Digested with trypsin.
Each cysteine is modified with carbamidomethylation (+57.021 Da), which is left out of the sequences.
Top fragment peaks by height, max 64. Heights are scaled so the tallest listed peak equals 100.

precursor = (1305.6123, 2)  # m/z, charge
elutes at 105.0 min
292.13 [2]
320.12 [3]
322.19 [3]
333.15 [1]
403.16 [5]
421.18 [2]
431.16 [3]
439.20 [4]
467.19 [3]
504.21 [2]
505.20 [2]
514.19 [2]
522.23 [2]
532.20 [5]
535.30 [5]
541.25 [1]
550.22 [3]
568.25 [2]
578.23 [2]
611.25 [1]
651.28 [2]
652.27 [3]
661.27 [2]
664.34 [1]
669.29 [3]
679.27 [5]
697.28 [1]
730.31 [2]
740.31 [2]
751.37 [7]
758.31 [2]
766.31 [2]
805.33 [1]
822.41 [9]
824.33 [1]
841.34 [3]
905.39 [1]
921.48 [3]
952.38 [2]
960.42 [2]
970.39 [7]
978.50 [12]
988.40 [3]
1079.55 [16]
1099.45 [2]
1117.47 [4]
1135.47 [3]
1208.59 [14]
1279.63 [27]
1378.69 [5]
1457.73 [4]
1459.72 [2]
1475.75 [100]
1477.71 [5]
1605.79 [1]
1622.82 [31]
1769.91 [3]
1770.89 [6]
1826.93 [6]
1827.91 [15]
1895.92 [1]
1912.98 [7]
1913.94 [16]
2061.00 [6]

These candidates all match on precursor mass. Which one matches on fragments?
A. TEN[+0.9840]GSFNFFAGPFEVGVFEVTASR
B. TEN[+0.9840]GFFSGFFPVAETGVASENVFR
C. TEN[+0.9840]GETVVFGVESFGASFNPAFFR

B, which is TEN[+0.9840]GFFSGFFPVAETGVASENVFR. b and y ion matches: 0 for A, 20 for B and 2 for C.

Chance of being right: 90%
Annotated peaks: 292.13 [int. FSG]; 320.12 [int. N[+0.9840]GF]; 322.19 [y2]; 439.20 [int. GFFS]; 467.19 [int. N[+0.9840]GFF]; 532.20 [b5-H2O]; 535.30 [y4]; 550.22 [b5]; 664.34 [y5]; 669.29 [a6]; 679.27 [b6-H2O]; 697.28 [b6]; 751.37 [y6]; 766.31 [b7-H2O]; 822.41 [y7]; 841.34 [b8]; 921.48 [y8]; 970.39 [b9-H2O]; 978.50 [y9]; 988.40 [b9]; 1079.55 [y10]; 1117.47 [b10-H2O]; 1135.47 [b10]; 1208.59 [y11]; 1279.63 [y12]; 1378.69 [y13]; 1457.73 [y14-H2O]; 1475.75 [y14]; 1605.79 [y15-NH3]; 1622.82 [y15]; 1895.92 [y18-H2O]; 1913.94 [y18]; 2061.00 [y19]